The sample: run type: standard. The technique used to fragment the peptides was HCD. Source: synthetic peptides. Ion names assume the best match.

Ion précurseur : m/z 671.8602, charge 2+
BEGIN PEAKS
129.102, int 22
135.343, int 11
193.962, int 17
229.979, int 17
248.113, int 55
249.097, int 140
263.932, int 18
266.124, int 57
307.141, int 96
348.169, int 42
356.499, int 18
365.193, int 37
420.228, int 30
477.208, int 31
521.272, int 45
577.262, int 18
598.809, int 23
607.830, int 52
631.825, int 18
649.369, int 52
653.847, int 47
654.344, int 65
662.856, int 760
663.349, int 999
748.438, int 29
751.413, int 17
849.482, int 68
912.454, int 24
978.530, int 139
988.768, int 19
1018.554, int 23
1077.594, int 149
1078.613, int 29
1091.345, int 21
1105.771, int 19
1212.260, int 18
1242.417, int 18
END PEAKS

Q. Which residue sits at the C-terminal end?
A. Lysine, written K.

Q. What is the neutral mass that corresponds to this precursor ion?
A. A neutral mass of 1341.706 Da follows from (m/z − 1.00728) × 2.

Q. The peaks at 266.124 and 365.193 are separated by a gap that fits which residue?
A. With a residue mass of 99.068, valine (V) matches the gap of 99.069.

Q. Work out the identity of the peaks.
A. 129.102 y1-H2O | 248.113 b2-H2O | 249.097 b2-NH3 | 266.124 b2 | 307.141 y2 | 348.169 b3-NH3 | 365.193 b3 | 420.228 y3 | 477.208 b4-NH3 | 521.272 y4 | 577.262 b5-H2O | 598.809 b10++ | 607.830 y10++ | 649.369 y5 | 662.856 precursor-H2O++ | 663.349 precursor-NH3++ | 748.438 y6 | 849.482 y7 | 978.530 y8 | 1018.554 b9-H2O | 1077.594 y9

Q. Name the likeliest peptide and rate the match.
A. QHVETVKTLC[Carbamidomethyl]K, 99%